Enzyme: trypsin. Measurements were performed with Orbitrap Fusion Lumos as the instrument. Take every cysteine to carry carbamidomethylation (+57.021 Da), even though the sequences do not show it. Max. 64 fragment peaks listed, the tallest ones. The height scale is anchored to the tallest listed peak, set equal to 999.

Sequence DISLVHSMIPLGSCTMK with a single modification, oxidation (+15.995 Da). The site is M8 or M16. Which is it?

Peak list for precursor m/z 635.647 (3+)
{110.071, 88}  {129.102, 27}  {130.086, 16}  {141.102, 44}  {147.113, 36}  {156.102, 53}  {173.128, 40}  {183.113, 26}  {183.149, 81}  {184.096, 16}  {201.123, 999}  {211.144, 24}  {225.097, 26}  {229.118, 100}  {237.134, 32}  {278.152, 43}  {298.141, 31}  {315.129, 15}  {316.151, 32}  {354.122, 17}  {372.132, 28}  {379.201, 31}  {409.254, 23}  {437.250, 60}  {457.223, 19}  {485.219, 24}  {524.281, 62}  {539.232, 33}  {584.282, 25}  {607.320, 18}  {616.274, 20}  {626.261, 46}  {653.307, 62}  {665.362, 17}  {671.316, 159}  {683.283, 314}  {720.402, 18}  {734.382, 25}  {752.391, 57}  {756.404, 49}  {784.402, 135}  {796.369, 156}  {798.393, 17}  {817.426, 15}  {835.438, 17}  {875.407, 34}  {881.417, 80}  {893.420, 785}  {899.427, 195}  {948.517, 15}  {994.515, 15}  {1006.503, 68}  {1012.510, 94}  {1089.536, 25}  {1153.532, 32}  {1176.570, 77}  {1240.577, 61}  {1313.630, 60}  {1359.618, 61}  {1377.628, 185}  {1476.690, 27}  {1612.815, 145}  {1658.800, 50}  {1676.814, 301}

M8 carries the modification: DISLVHSM[Oxidation]IPLGSCTMK. The observation of y6 at 683.283, y8 at 893.420 and b8 at 899.427 is consistent with M8 and inconsistent with M16.

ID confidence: almost certain, 99%
Matched peaks: 147.113: y1 +K, 278.152: y2 +M, 379.201: y3 +T, 539.232: y4 +C, 626.261: y5 +S, 683.283: y6 +G, 796.369: y7 +L, 893.420: y8 +P, 1006.503: y9 +I, 1153.532: y10 +M[Oxidation], 1240.577: y11 +S, 1377.628: y12 +H, 1476.690: y13 +V, 1676.814: y15 +SL, 229.118: b2 +DI, 316.151: b3 +S, 665.362: b6 +LVH, 752.391: b7 +S, 899.427: b8 +M[Oxidation], 1012.510: b9 +I, 129.102: y1-H2O, 130.086: y1-NH3, 875.407: y8-H2O, 1089.536: y10-CH4SO, 1176.570: y11-CH4SO, 1313.630: y12-CH4SO, 1359.618: y12-H2O, 1612.815: y15-CH4SO, 1658.800: y15-H2O, 298.141: b3-H2O, 734.382: b7-H2O, 881.417: b8-H2O, 948.517: b9-CH4SO, 201.123: a2, 183.149: internal IP-CO, 211.144: internal IP, 225.097: internal HS, 237.134: internal VH, 354.122: internal HSM[Oxidation]-H2O, 372.132: internal HSM[Oxidation], 437.250: internal SLVH, 485.219: internal HSM[Oxidation]I, 616.274: internal PLGSCT, 110.071: imm. H